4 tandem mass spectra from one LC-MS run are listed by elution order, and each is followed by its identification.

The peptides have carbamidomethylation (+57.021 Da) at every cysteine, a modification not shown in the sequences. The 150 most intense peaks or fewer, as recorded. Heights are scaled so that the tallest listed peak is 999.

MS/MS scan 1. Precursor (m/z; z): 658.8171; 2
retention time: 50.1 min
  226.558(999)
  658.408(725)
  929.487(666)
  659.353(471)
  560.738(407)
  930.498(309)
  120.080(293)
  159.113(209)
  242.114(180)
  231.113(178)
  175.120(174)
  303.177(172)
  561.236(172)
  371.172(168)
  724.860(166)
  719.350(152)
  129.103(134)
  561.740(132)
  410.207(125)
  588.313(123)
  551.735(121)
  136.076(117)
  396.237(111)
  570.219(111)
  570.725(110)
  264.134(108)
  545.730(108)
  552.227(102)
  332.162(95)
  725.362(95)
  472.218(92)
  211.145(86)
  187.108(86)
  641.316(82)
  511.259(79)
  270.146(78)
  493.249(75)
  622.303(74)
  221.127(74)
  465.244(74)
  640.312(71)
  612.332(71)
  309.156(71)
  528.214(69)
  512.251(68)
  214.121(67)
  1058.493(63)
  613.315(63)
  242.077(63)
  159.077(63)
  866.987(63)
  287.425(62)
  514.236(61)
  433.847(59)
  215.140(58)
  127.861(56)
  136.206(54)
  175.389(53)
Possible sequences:
1. GSDGAPLMGLDQR 90%
Modified residues: none
Calculated mass: 1315.6190 Da
Error: +0.5 ppm
Share of listed intensity explained: 19%
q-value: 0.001
Order not shown by the fragments: G1-A5, P6-L7, G9-D11
Assignments: y1 at 175.12; y2 at 303.18; y5 at 588.31; y6 at 719.35; y8 at 929.49; y8^2+ at 465.24; b3-H2O at 242.08; y8 13C at 930.50

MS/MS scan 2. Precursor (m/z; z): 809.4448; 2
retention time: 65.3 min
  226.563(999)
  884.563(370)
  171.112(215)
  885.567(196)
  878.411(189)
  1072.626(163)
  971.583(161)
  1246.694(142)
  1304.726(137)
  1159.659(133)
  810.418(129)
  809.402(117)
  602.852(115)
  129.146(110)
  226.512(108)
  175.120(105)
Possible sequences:
1. LGGSGSSTSPVLTVLSR 90%
Modified residues: none
Calculated mass: 1616.8733 Da
Error: +1.0 ppm
Share of listed intensity explained: 44%
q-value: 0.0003
Order not shown by the fragments: L1-G2, G3-G5, P10-S16
Assignments: y1 at 175.12; y8 at 884.56; y9 at 971.58; y10 at 1072.63; y11 at 1159.66; y12 at 1246.69; b2 at 171.11; y8 13C at 885.57

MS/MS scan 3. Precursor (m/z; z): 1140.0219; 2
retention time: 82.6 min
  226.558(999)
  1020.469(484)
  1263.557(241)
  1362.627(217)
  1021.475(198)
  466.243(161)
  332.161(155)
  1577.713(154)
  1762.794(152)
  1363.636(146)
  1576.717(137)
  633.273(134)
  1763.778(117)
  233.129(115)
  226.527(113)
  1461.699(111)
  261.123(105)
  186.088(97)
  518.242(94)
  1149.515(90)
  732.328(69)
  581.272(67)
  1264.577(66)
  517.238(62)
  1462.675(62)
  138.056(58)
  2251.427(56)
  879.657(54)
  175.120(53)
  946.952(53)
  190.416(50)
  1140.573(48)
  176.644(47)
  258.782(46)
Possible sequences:
1. GQPYAWDVVNEPLNDDGSFR 99%
Modified residues: none
Calculated mass: 2278.0291 Da
Error: +0.1 ppm
Share of listed intensity explained: 59%
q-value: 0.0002
Order not shown by the fragments: G1-Q2, P3-A5, P12-D15, G17-F19
Assignments: y1 at 175.12; y4 at 466.24; y5 at 581.27; y9 at 1020.47; y10 at 1149.52; y11 at 1263.56; y12 at 1362.63; y13 at 1461.70; y14 at 1576.72; y15 at 1762.79; b2 at 186.09; b5 at 517.24; int(PY-CO) at 233.13; int(PY) at 261.12; int(PYA) at 332.16; int(PYAW) at 518.24; y9 13C at 1021.48; y12 13C at 1363.64; y14 13C at 1577.71

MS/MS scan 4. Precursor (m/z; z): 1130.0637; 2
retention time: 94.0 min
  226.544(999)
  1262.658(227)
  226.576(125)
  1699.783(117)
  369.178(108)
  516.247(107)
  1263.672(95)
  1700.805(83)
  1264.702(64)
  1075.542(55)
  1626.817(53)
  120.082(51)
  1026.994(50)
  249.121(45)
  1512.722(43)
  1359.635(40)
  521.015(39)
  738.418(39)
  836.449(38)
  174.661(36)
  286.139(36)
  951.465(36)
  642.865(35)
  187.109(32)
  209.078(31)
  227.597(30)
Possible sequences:
1. DVATFVNSYPTLDVNYELAK 90%
Modified residues: none
Calculated mass: 2258.1107 Da
Error: +1.0 ppm
Share of listed intensity explained: 27%
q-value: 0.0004
Order not shown by the fragments: D1-A3, T4-Y9, P10-D13, V14-K20
Assignments: y7 at 836.45; y11 at 1262.66; b3 at 286.14; b4-H2O at 369.18; b5-H2O at 516.25; a2 at 187.11; imm. F at 120.08; y11 13C at 1263.67

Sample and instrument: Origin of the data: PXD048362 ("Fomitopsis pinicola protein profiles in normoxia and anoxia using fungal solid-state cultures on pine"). The sample comes from Fomitopsis pinicola. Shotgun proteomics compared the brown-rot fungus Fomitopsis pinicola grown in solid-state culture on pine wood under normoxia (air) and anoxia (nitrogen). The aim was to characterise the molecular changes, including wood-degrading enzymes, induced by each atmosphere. The protein sample was treated with trypsin for digestion. MS/MS acquired on Orbitrap Exploris 480.